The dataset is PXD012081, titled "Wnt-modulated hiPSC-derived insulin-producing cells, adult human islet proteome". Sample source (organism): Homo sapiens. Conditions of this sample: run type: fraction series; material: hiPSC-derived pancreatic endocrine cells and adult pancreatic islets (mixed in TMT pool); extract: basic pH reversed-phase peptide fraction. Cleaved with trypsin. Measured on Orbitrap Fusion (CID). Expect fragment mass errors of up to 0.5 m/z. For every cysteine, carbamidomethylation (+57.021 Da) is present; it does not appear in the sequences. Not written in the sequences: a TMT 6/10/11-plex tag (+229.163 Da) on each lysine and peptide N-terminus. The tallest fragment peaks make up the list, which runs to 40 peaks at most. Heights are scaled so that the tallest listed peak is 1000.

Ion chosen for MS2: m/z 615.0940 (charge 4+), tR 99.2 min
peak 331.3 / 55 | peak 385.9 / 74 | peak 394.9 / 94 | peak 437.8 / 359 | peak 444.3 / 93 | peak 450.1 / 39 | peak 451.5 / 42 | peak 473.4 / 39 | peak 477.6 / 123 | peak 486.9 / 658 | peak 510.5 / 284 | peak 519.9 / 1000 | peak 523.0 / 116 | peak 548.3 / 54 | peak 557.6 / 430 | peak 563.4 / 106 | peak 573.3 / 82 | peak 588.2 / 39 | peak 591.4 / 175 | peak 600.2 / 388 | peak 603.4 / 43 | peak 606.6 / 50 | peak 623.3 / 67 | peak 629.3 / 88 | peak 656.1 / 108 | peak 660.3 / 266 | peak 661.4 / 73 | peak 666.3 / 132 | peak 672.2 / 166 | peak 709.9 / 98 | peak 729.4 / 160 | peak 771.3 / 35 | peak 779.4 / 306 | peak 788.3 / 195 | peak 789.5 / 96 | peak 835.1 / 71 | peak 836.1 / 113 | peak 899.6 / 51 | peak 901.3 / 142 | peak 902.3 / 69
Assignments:
ion	m/z
y3 +GVR	331.3
y4 +L	444.3
y5 +E	573.3
y6 +S	660.3
y7 +Q	788.3
y7²⁺	394.9
y8 +L	901.3
y8²⁺	451.5
b3 +DQD	588.2
b5²⁺ +KV	523.0
b6²⁺ +H	591.4
b7²⁺ +E	656.1
b8²⁺ +F	729.4
b8³⁺	486.9
b9²⁺ +V	779.4
b9³⁺	519.9
b10³⁺ +L	557.6
b11²⁺ +Q	899.6
b11³⁺	600.2
b13³⁺ +SE	672.2
b14³⁺ +L	709.9
y7-NH3	771.3
y6 iso1	661.4
y8 iso1	902.3
Possible identities:
#1 DQDKVHEFVLQSELGVR | confident, 99%
PTMs: only the fixed ones
Elemental formula: C103[13C]8H179N27[15N]2O33
Calculated monoisotopic mass: 2456.3429 Da
Intensity explained: 74%
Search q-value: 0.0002
Protein: Leucine--tRNA ligase, mitochondrial (LARS2, Q15031)
Protein positions: 862-878
Protein's organism: Homo sapiens
Precursor neutral mass: 2456.347 Da
Stretches of unproven order: D1-D3, K4-V5, G15-R17